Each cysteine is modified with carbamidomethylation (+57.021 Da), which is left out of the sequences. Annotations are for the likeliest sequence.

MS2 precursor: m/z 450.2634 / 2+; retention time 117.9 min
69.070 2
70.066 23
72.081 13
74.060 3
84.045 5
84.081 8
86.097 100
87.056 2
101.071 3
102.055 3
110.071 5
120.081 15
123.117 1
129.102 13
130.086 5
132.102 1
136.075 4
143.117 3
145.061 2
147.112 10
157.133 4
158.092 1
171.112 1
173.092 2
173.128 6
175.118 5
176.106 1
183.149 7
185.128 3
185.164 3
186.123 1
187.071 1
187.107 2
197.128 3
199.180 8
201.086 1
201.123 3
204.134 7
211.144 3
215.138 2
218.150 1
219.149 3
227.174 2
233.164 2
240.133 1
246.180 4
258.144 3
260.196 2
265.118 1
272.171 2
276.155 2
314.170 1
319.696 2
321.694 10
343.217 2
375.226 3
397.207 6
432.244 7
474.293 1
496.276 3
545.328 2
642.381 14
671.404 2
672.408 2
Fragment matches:
m/z 147.11: y1 +K
m/z 246.18: y2 +V
m/z 375.23: y3 +E
m/z 432.24: y4 +G
m/z 545.33: y5 +I
m/z 642.38: y6 +P
m/z 321.69: y6^2
m/z 145.06: b2 +SG
m/z 258.14: b3 +I
m/z 129.10: y1-18
m/z 130.09: y1-17
m/z 240.13: b3-18
m/z 143.12: internal GI-28
m/z 171.11: internal GI
m/z 183.15: internal IP-28
m/z 187.07: internal GE
m/z 211.14: internal IP
m/z 397.21: internal PIGE
m/z 496.28: internal PIGEV
m/z 70.07: imm. P
m/z 72.08: imm. V
m/z 84.05: imm. E-18
m/z 84.08: imm. K-17
m/z 86.10: imm. L/I
m/z 102.06: imm. E
Proposed sequence: SGIPIGEVK
Assignment confidence: 0.99
PTMs: none | Chemical formula: C40H70N10O13 | Error: -0.2 ppm | Backbone bonds with an ion: 7 of 8 | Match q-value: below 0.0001 | Protein match: Ankyrin-2b isoform X1 (ank2b, A0A8M9QGU1) | Neutral mass: 898.512 Da | Order not fixed by the main ion series: S1-G2

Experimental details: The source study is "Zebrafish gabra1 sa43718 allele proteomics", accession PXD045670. Species of origin: Danio rerio. Sample details: material: whole brain homogenate. Proteins were proteolysed with trypsin. Instrument for these spectra: Q Exactive.